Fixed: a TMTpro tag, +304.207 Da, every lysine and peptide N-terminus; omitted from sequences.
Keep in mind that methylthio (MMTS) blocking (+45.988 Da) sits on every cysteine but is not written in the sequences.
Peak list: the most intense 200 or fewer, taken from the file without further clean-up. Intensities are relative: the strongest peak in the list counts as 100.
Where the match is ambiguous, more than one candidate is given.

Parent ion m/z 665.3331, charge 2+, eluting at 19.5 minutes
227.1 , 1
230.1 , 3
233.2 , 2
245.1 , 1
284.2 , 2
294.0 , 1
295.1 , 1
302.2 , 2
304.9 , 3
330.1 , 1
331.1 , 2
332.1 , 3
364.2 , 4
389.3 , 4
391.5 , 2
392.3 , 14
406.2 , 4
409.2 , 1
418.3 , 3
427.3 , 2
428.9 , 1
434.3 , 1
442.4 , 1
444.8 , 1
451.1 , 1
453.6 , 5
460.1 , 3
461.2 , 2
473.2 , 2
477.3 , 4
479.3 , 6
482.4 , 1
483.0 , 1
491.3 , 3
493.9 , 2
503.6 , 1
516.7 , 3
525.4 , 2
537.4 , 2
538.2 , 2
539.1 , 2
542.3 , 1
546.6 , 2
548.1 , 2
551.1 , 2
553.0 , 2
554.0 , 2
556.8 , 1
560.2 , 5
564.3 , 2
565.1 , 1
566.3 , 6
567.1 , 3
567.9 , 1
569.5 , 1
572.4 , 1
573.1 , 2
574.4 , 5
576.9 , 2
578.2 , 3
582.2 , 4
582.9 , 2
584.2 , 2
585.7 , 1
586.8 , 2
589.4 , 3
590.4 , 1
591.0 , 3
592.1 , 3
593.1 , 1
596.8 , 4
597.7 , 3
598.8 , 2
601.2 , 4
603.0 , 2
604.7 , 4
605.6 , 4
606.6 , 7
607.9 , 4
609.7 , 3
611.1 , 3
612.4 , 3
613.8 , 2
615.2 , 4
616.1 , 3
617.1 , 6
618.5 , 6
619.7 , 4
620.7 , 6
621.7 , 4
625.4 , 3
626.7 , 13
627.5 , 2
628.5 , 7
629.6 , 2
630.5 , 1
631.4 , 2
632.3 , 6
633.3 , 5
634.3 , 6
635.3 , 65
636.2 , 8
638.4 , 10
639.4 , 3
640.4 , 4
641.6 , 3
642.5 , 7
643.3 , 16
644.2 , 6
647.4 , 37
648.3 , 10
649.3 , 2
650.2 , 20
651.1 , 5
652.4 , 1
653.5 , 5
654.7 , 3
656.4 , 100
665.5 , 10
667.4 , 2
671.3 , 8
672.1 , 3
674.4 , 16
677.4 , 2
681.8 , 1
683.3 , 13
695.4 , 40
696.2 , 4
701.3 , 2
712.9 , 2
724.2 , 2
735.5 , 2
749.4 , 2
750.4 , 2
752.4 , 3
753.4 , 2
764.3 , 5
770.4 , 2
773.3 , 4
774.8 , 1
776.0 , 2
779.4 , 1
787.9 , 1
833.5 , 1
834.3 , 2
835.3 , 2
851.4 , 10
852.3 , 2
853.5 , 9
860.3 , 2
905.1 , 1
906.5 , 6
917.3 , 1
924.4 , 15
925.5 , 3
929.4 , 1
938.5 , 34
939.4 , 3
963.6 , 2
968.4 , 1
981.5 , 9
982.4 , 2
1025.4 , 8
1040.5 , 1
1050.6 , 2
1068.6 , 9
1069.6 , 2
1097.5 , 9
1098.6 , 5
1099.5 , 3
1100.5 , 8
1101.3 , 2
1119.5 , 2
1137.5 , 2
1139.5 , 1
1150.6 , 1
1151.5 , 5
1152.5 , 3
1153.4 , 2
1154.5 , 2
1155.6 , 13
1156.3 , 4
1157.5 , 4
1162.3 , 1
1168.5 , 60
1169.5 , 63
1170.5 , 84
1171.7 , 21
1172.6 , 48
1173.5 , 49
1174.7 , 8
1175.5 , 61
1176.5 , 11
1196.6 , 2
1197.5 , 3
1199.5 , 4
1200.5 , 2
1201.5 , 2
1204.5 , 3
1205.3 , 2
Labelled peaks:
y4: 406.2
y5 +A: 477.3
y7 +GT: 635.3
y8 +E: 764.3
y9 +S: 851.4
y10 +S: 938.5
b1 +S: 392.3
b2 +S: 479.3
b3 +S: 566.3
b4 +E: 695.4
b5 +G: 752.4
b6 +T: 853.5
b7 +A: 924.4
b8 +G: 981.5
b9 +S: 1068.6
b10 +S: 1155.6
y6-H2O: 560.2
y9-NH3: 834.3
b4-H2O: 677.4
b7-H2O: 906.5
b10-H2O: 1137.5
parent-H2O²⁺: 656.4
y7 isotope: 636.2
b4 isotope: 696.2
y9-NH3 isotope: 835.3
y9 isotope: 852.3
b7 isotope: 925.5
y10 isotope: 939.4
b8 isotope: 982.4
b9 isotope: 1069.6
Proposed sequence: SSSEGTAGSSR
Estimated confidence: 99%
Modifications: only the fixed ones
Formula: C45[13C]7H89N15[15N]2O23
Mass error: +1.8 ppm
Explained intensity: 29%
Backbone bonds with an ion: 10 of 10
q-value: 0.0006
From protein: Serine-rich coiled-coil domain-containing protein 1 (CCSER1, Q9C0I3)
Location: 462-472
Precursor neutral mass: 1328.652 Da

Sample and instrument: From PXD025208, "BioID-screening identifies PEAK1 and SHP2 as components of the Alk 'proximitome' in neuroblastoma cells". The sample originates from Homo sapiens. The sample: strain: neuroblastoma cell line expressing inducible ALK-BirA*; material: cells; extract: streptavidin pull-down of biotinylated proteins. The protease used was trypsin. Acquisition: CID on Orbitrap Fusion Lumos. The fragment scans are low resolution (about ±0.5 m/z).